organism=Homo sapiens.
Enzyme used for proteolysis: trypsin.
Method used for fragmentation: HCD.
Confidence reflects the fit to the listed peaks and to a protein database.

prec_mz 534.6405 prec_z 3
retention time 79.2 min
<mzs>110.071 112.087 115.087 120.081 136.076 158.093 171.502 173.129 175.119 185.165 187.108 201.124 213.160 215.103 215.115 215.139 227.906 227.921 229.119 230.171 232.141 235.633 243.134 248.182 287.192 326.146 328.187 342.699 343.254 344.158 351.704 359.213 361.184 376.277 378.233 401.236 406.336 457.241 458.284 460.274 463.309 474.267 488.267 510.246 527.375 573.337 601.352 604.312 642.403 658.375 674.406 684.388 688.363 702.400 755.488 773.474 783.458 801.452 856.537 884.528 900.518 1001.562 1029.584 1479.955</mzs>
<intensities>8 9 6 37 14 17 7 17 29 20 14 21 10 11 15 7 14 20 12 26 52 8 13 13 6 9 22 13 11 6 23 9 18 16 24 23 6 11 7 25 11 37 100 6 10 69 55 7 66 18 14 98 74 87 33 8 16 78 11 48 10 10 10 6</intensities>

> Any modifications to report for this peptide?
Yes - a TMT 6/10/11-plex tag on the N-terminus.

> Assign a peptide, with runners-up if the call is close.
(+229.16)-GNSLTVLDVLEGR - 99%

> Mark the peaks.
112.087	R-NH3 immonium
158.093	y1-NH3
173.129	internal SL-CO
175.119	y1
185.165	internal VL-CO
187.108	internal DV-CO
201.124	internal SL
213.160	internal VL
215.103	internal DV
215.115	y2-NH3
215.139	internal LT
229.119	internal LD
230.171	tag ion
232.141	y2
243.134	internal LE
287.192	b1
328.187	internal VLD
344.158	y3-NH3
361.184	y3
401.236	b2
457.241	y4-NH3
460.274	a3
474.267	y4
488.267	b3
573.337	y5
601.352	b4
674.406	a5
684.388	b5-H2O
688.363	y6
702.400	b5
783.458	b6-H2O
900.518	y8
1001.562	y9
1029.584	b8

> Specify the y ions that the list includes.
y1, y2, y3, y4, y5, y6, y8 and y9.

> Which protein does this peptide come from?
von Willebrand factor A domain-containing protein 8 (VWA8, A3KMH1), residues 1247 to 1259.

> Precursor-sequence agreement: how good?
Calc. m/z 534.6402, error +0.6 ppm.